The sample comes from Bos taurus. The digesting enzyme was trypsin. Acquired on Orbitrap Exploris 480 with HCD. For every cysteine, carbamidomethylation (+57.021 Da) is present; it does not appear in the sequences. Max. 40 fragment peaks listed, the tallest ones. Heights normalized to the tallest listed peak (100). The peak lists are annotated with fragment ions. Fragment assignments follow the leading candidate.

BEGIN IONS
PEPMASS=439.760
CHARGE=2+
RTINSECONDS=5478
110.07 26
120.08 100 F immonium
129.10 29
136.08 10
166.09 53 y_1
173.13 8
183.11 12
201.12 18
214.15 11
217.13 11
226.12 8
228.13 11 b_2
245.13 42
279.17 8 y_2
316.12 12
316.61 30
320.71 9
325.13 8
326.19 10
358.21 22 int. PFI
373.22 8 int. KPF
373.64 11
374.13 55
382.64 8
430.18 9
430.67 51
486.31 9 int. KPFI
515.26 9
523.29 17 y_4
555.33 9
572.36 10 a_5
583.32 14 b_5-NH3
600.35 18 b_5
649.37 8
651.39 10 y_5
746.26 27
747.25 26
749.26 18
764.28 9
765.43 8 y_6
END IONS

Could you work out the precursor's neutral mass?
The expression (m/z − 1.00728) × 2 evaluates to 877.505 Da.

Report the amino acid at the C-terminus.
Phenylalanine, written F.

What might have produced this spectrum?
LNKPFIF [0.98]